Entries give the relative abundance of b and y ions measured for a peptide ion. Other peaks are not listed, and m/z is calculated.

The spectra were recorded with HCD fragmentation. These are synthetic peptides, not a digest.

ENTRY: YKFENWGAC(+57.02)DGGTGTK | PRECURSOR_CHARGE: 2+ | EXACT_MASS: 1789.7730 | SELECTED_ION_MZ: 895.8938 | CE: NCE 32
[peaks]
moz: 147.11, rel_int: 10.0, assignment: y1
moz: 248.16, rel_int: 7.0, assignment: y2
moz: 292.17, rel_int: 49.0, assignment: b2
moz: 305.18, rel_int: 18.0, assignment: y3
moz: 406.23, rel_int: 13.0, assignment: y4
moz: 439.23, rel_int: 28.0, assignment: b3
moz: 463.25, rel_int: 9.0, assignment: y5
moz: 520.27, rel_int: 53.0, assignment: y6
moz: 568.28, rel_int: 15.0, assignment: b4
moz: 612.26, rel_int: 1.0, assignment: y12++
moz: 635.30, rel_int: 18.0, assignment: y7
moz: 682.32, rel_int: 9.0, assignment: b5
moz: 795.33, rel_int: 26.0, assignment: y8
moz: 814.36, rel_int: 18.0, assignment: y15++
moz: 822.84, rel_int: 2.0, assignment: b15++
moz: 866.37, rel_int: 20.0, assignment: y9
moz: 868.40, rel_int: 10.0, assignment: b6
moz: 923.39, rel_int: 100.0, assignment: y10
moz: 996.46, rel_int: 3.0, assignment: b8
moz: 1109.47, rel_int: 38.0, assignment: y11
moz: 1223.51, rel_int: 28.0, assignment: y12
moz: 1271.52, rel_int: 4.0, assignment: b10
moz: 1352.55, rel_int: 18.0, assignment: y13
moz: 1499.62, rel_int: 33.0, assignment: y14
moz: 1644.67, rel_int: 1.0, assignment: b15
//

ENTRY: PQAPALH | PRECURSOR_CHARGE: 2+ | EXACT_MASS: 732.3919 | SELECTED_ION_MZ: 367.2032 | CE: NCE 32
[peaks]
moz: 156.08, rel_int: 100.0, assignment: y1
moz: 219.13, rel_int: 4.0, assignment: y4++
moz: 226.12, rel_int: 38.0, assignment: b2
moz: 269.16, rel_int: 20.0, assignment: y2
moz: 297.16, rel_int: 21.0, assignment: b3
moz: 340.20, rel_int: 5.0, assignment: y3
moz: 394.21, rel_int: 2.0, assignment: b4
moz: 437.25, rel_int: 33.0, assignment: y4
moz: 465.25, rel_int: 6.0, assignment: b5
moz: 508.29, rel_int: 12.0, assignment: y5
moz: 578.33, rel_int: 2.0, assignment: b6
moz: 636.35, rel_int: 3.0, assignment: y6
//

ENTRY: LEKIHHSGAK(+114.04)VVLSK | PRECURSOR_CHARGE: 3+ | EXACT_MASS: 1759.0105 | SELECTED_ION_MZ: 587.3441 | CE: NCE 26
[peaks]
moz: 147.11, rel_int: 13.0, assignment: y1
moz: 234.14, rel_int: 16.0, assignment: y2
moz: 243.13, rel_int: 25.0, assignment: b2
moz: 371.23, rel_int: 6.0, assignment: b3
moz: 379.72, rel_int: 8.0, assignment: b6++
moz: 423.24, rel_int: 8.0, assignment: b7++
moz: 484.31, rel_int: 8.0, assignment: b4
moz: 487.26, rel_int: 3.0, assignment: b9++
moz: 501.80, rel_int: 13.0, assignment: y9++
moz: 570.33, rel_int: 32.0, assignment: y10++
moz: 608.33, rel_int: 9.0, assignment: b10++
moz: 621.37, rel_int: 13.0, assignment: b5
moz: 638.86, rel_int: 38.0, assignment: y11++
moz: 657.87, rel_int: 7.0, assignment: b11++
moz: 695.40, rel_int: 33.0, assignment: y12++
moz: 707.40, rel_int: 11.0, assignment: b12++
moz: 759.45, rel_int: 100.0, assignment: y13++
moz: 763.94, rel_int: 20.0, assignment: b13++
moz: 807.46, rel_int: 14.0, assignment: b14++
moz: 823.97, rel_int: 24.0, assignment: y14++
moz: 915.56, rel_int: 10.0, assignment: y8
moz: 1002.59, rel_int: 15.0, assignment: y9
//

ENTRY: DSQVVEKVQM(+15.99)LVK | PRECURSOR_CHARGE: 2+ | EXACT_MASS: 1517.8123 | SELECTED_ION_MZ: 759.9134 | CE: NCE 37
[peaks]
moz: 147.11, rel_int: 37.0, assignment: y1
moz: 203.07, rel_int: 26.0, assignment: b2
moz: 246.18, rel_int: 23.0, assignment: y2
moz: 331.12, rel_int: 100.0, assignment: b3
moz: 359.27, rel_int: 15.0, assignment: y3
moz: 430.19, rel_int: 66.0, assignment: b4
moz: 506.30, rel_int: 12.0, assignment: y4
moz: 529.26, rel_int: 17.0, assignment: b5
moz: 634.36, rel_int: 10.0, assignment: y5
moz: 733.43, rel_int: 20.0, assignment: y6
moz: 861.52, rel_int: 17.0, assignment: y7
moz: 885.47, rel_int: 11.0, assignment: b8
moz: 990.57, rel_int: 30.0, assignment: y8
moz: 1013.53, rel_int: 9.0, assignment: b9
moz: 1089.63, rel_int: 34.0, assignment: y9
moz: 1188.70, rel_int: 10.0, assignment: y10
//